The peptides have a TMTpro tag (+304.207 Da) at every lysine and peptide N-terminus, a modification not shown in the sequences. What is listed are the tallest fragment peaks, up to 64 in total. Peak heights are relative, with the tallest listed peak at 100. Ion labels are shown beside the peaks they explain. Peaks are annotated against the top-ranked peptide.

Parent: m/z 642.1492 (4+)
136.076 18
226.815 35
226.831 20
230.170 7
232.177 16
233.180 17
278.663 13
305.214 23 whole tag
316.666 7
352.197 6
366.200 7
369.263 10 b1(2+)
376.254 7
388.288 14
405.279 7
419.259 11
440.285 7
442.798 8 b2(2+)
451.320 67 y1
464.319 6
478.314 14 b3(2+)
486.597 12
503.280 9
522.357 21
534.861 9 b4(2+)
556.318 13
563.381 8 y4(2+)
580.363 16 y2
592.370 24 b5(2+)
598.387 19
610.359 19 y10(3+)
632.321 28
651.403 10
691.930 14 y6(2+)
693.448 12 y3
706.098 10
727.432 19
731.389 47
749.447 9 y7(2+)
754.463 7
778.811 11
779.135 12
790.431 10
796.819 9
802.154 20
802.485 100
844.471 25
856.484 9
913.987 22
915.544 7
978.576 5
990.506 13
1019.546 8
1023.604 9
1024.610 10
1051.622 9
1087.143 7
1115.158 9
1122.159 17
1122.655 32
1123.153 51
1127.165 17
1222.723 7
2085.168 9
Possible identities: {"KFAIDQEKLEK": "confident, 99%"}
Modified residues: only the fixed ones; Molecular formula: C93[13C]28H201N19[15N]8O31; Share of listed intensity explained: 22%; Bond coverage: 9 of 10; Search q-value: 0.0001; Order not shown by the fragments: Q6-E7

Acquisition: The protease used was trypsin. The instrument was Orbitrap Fusion Lumos.